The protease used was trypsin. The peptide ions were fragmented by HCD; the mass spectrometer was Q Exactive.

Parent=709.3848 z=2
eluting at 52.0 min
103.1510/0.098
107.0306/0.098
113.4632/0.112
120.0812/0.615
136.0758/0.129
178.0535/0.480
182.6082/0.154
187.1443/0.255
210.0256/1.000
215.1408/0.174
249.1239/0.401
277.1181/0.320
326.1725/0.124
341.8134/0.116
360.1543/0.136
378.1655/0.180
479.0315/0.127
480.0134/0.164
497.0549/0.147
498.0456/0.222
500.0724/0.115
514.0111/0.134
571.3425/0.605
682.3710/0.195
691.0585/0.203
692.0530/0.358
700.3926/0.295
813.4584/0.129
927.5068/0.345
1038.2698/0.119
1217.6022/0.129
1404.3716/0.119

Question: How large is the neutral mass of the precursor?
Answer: 1416.755 Da, i.e. (m/z − 1.00728) × 2.

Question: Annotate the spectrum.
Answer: 571.34: y5 | 700.39: y6 | 813.46: y7 | 927.51: y8 | 277.12: b2 | 378.17: b3 | 682.37: y6-H2O | 360.15: b3-H2O | 249.12: a2 | 326.17: int(PDI) | 120.08: Imm-F

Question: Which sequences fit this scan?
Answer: FETLNIEPDIVK
Probability correct: 99%

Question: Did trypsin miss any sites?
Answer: No missed sites.